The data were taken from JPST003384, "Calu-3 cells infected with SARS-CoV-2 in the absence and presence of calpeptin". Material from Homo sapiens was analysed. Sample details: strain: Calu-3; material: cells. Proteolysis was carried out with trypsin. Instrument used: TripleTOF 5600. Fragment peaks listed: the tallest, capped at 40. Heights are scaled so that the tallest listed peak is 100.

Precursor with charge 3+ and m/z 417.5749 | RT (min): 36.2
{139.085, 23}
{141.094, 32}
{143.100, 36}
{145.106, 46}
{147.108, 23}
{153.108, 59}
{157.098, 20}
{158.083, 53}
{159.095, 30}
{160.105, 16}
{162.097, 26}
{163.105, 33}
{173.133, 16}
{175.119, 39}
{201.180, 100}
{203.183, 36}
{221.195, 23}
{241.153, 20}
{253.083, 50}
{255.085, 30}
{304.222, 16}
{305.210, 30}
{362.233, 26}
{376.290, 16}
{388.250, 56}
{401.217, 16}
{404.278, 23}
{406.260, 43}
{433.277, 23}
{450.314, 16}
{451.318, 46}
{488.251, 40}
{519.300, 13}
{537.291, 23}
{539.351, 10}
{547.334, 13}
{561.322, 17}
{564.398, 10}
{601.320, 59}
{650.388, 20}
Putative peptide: (itraq8)-TMIISPER 99%
Modifications: an iTRAQ 8-plex tag on the N-terminus
Chemical formula: C47[13C]7H95N14[15N]O16S
Calculated mass: 1249.7007 Da
Precursor mass error: +1.7 ppm
Explained intensity: 23%
From protein: Splicing factor 3B subunit 1 (SF3B1, O75533)
Taxon: Homo sapiens
Peak annotations: 175.119 = y1, 305.210 = cleaved tag, 401.217 = y3, 406.260 = b1, 488.251 = y4, 519.300 = b2-H2O, 537.291 = b2, 601.320 = y5, 650.388 = b3